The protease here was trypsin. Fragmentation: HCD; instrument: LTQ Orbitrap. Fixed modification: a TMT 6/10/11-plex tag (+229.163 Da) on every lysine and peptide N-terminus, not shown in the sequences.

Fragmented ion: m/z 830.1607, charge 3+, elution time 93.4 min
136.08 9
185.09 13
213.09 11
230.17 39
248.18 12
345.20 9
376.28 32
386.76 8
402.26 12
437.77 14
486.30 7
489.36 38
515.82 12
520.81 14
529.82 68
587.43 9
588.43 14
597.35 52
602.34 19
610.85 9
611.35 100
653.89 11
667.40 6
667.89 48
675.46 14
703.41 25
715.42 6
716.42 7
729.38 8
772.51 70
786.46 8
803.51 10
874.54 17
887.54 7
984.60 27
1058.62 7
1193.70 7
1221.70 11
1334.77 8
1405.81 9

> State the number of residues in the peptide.
Residue count: 17.

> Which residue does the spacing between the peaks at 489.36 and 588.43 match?
The difference is 99.07, which corresponds to valine (V), residue mass 99.07.

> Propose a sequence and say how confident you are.
KSEAPSYIAVPDPSVLK [very high, 99%]

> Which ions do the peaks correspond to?
376.28 = y1, 489.36 = y2, 588.43 = y3, 675.46 = y4, 772.51 = y5, 386.76 = y5++, 887.54 = y6, 984.60 = y7, 587.43 = b1, 803.51 = b3, 402.26 = b3++, 874.54 = b4, 437.77 = b4++, 486.30 = b5++, 1058.62 = b6, 529.82 = b6++, 1221.70 = b7, 611.35 = b7++, 1334.77 = b8, 667.89 = b8++, 1405.81 = b9, 703.41 = b9++, 520.81 = b6-H2O++, 602.34 = b7-H2O++, 1193.70 = a7, 185.09 = PS internal, 213.09 = PD internal, 136.08 = imm. Y, 230.17 = cleaved tag

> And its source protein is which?
Sex comb on midleg-like protein 2 (SCML2, Q9UQR0), residues 605 to 621.

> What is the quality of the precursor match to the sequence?
Referenced to the computed m/z of 830.1592, the error is +1.8 ppm.

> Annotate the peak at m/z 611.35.
The ion b7++ gives the peak at m/z 611.35; it corresponds to the first 7 residues (KSEAPSY), charge 2+.

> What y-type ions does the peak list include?
y1, y2, y3, y4, y5, y6 and y7.